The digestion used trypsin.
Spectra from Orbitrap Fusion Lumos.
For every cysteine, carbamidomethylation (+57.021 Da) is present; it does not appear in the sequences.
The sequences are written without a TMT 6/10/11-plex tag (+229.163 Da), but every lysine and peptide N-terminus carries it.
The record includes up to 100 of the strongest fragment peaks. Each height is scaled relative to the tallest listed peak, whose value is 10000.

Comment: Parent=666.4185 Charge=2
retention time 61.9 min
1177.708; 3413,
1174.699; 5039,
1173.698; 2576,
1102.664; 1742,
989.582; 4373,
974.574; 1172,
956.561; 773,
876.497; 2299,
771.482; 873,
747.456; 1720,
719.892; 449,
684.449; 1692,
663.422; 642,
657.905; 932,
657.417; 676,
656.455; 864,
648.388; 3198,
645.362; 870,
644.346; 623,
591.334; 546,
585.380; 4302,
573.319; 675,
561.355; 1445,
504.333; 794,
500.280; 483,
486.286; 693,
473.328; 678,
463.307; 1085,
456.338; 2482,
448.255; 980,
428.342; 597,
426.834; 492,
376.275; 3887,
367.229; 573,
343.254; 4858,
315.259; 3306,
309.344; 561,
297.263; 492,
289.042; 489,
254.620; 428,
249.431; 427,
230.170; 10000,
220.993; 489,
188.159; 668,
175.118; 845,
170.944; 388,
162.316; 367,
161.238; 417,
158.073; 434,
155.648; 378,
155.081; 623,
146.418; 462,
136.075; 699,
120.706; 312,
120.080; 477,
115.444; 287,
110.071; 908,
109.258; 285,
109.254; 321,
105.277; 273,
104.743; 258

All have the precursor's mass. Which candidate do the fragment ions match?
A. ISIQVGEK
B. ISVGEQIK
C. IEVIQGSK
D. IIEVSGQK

The answer is D.

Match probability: 0.99
Ions assigned:
230.170,intact tag
315.259,a1
343.254,b1
376.275,y1
428.342,a2
456.338,b2
486.286,y7-H2O^2+
504.333,y2
561.355,y3
585.380,b3
648.388,y4
656.455,a4
657.417,prec-H2O^2+
657.905,prec-NH3^2+
684.449,b4
747.456,y5
771.482,b5
876.497,y6
956.561,b7
989.582,y7